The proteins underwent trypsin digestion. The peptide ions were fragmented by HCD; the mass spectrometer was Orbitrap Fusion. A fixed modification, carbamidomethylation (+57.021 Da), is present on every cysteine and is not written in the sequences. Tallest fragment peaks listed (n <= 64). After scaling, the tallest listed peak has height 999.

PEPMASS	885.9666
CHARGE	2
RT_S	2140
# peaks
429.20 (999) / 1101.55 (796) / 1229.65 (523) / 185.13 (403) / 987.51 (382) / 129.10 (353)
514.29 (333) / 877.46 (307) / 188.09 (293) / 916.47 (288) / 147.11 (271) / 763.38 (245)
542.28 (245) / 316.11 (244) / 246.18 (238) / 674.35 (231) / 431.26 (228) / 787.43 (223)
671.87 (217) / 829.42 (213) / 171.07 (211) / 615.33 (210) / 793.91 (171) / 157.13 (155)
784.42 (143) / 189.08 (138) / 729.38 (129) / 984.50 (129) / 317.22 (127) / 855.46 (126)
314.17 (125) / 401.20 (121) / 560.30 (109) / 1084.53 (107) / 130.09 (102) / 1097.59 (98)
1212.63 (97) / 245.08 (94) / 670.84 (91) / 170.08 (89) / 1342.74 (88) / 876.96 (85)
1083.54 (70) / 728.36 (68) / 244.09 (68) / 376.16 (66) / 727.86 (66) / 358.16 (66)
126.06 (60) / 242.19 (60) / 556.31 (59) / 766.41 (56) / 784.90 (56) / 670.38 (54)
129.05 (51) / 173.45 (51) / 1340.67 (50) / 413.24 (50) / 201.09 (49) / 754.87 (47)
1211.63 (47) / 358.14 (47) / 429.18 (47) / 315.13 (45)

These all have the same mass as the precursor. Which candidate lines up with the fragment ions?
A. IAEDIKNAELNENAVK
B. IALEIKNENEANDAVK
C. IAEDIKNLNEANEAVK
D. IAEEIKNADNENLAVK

Final answer: A, IAEDIKNAELNENAVK. Matches among the b and y ions: 31 for A, 8 for B, 22 for C and 12 for D.

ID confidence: 0.99
Fragment ions: 129.10 = y1-H2O; 130.09 = y1-NH3; 147.11 = y1; 157.13 = a2; 185.13 = b2; 201.09 = internal-AE; 242.19 = internal-IK; 244.09 = internal-NE; 245.08 = internal-ED; 246.18 = y2; 314.17 = b3; 315.13 = internal-NAE; 316.11 = internal-AED; 317.22 = y3; 358.14 = internal-NEN; 358.16 = internal-EDI; 401.20 = a4; 429.18 = internal-NENA; 429.20 = b4; 431.26 = y4; 514.29 = a5; 542.28 = b5; 560.30 = y5; 615.33 = y11 2+; 670.38 = b6; 670.84 = b12 2+; 671.87 = y12 2+; 674.35 = y6; 727.86 = b13 2+; 728.36 = b13 2+ M+1; 729.38 = y13 2+; 754.87 = b14-NH3 2+; 763.38 = b14 2+; 766.41 = b7-H2O; 784.42 = b7; 784.90 = y14-H2O 2+; 787.43 = y7; 793.91 = y14 2+; 829.42 = y15 2+; 855.46 = b8; 876.96 = parent-H2O 2+; 877.46 = parent-NH3 2+; 916.47 = y8; 984.50 = b9; 987.51 = y9; 1083.54 = y10-H2O; 1084.53 = y10-NH3; 1097.59 = b10; 1101.55 = y10; 1211.63 = b11; 1212.63 = y11-NH3; 1229.65 = y11; 1340.67 = b12; 1342.74 = y12